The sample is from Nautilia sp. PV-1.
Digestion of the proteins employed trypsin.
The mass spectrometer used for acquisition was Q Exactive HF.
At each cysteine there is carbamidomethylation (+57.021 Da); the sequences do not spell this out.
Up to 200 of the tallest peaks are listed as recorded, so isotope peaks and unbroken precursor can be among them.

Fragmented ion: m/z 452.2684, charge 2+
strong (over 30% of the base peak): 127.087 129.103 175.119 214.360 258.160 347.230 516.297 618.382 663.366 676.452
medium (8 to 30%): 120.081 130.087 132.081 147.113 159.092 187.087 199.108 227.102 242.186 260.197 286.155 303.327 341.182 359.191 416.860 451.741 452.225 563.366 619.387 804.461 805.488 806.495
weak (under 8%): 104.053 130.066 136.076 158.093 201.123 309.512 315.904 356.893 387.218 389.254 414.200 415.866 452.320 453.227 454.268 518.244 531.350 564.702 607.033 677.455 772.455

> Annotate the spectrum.
147.113 y1 +K; 260.197 y2 +I; 347.230 y3 +S; 531.350 y5 +AI; 618.382 y6 +S; 804.461 y7 +W; 286.155 b2 +VW; 129.103 y1-H2O; 130.087 y1-NH3; 242.186 y2-H2O; 258.160 a2; 359.191 int. SAIS; 159.092 immonium W; 619.387 y6 isotope

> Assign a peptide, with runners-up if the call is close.
VWSAISIK
Confidence in the match: 99%